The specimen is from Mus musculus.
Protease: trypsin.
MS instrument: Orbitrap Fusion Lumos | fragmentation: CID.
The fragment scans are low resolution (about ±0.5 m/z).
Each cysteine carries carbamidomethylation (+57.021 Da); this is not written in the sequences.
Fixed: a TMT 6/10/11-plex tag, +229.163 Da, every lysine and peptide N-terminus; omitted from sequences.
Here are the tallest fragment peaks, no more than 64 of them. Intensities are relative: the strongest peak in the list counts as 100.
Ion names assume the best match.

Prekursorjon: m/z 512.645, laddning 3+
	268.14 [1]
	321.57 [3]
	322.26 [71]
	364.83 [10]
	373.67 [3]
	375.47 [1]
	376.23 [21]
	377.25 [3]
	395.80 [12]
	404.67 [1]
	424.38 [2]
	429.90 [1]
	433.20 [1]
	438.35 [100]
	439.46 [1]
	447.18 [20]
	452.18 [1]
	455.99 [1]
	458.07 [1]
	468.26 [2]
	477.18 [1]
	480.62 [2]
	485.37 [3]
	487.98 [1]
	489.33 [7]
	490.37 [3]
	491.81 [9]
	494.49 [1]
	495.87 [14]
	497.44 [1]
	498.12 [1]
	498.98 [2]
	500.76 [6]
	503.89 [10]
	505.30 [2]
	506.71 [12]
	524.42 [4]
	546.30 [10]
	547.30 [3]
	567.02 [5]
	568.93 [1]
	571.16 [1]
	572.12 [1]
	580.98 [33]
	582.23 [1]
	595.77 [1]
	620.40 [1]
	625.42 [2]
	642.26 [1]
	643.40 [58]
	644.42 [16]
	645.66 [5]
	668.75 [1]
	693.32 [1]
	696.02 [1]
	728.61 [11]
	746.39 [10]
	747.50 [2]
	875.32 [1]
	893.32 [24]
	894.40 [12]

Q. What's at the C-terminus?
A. Residue: lysine (K).

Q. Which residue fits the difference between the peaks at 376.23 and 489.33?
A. Here the gap is 113.10, a match for leucine or isoleucine (L/I) with its residue mass of 113.08.

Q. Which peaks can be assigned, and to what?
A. 376.23: y1; 489.33: y2; 643.40: y4; 322.26: y4(2+); 395.80: y5(2+); 746.39: b6; 373.67: b6(2+); 893.32: b7; 524.42: b9(2+); 580.98: b10(2+); 364.83: b6-H2O(2+); 438.35: b7-H2O(2+); 447.18: b7(2+) or a3; 495.87: b8(2+) or y7(2+); 546.30: y3 or b4; 506.71: parent-H2O(3+); 377.25: y1 13C; 644.42: y4 13C; 747.50: b6 13C; 894.40: b7 13C

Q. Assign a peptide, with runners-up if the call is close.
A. ASSAVTFPGIK
ID confidence: confident, 99%

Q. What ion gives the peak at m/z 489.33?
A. The ion at m/z 489.33 is y2, corresponding to the last 2 residues (IK), charge 1+.

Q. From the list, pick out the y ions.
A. y1, y2, y4 and y5.